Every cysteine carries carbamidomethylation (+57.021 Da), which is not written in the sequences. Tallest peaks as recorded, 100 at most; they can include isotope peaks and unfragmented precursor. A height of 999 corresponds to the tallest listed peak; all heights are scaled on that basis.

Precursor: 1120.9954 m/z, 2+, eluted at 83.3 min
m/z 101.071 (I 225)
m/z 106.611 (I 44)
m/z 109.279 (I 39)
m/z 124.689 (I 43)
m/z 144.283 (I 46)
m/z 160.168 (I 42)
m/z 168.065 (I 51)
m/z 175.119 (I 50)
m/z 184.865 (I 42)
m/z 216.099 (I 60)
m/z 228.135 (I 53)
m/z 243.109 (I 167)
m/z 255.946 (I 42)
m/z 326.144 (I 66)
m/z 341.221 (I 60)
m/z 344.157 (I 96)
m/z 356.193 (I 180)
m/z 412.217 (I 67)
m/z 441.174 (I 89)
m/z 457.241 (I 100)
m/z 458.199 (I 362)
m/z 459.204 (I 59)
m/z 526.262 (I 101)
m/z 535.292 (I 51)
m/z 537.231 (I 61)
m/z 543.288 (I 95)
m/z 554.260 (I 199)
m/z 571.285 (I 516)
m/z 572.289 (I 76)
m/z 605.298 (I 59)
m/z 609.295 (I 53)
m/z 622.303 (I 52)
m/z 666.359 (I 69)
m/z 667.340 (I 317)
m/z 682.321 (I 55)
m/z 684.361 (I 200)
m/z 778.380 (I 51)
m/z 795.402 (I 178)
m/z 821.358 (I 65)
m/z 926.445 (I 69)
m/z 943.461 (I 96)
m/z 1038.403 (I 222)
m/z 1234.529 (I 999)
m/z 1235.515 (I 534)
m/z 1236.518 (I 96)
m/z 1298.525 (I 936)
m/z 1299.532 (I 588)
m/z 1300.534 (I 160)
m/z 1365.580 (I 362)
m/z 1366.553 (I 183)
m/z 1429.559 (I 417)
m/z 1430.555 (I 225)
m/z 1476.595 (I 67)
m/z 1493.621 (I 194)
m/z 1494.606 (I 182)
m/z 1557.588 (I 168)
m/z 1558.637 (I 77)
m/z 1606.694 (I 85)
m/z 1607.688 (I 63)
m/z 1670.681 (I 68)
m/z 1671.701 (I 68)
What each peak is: 175.119 y1, 821.358 y7, 1038.403 y9, 1298.525 y11, 1429.559 y12, 1670.681 y14, 216.099 b2, 344.157 b3, 458.199 b4, 571.285 b5, 684.361 b6, 943.461 b8, 1606.694 b14, 1234.529 y11-CH4SO, 1493.621 y13-CH4SO, 326.144 b3-H2O, 441.174 b4-NH3, 554.260 b5-NH3, 666.359 b6-H2O, 667.340 b6-NH3, 795.402 b7-NH3, 926.445 b8-NH3, 543.288 a5, 228.135 NL internal, 243.109 QN internal, 341.221 NLL internal, 356.193 QNL internal, 457.241 TQNL internal, 101.071 immonium Q, 459.204 b4 13C, 572.289 b5 13C, 1299.532 y11 13C, 1300.534 y11 13C2, 1430.555 y12 13C, 1607.688 b14 13C
Sequences that fit:
* NTQNLLQMPYGCGEQNM[Oxidation]AR (prob. 99%)
Molecular formula: C90H145N29O32S3; Precursor error: -0.5 ppm; Bonds covered: 11 of 18; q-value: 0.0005; Neutral mass: 2239.976 Da; Residues the ladder does not order: N1-T2, P9-Y10, G11-C12, G13-E14, Q15-A18

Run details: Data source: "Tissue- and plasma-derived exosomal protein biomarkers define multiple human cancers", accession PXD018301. The study covers Homo sapiens and Mus musculus. The sample: material: exosomes from cell culture supernatant; extract: sequential ultracentrifugation, tryptic digest. Enzyme: trypsin. MS2 fragmentation method: HCD.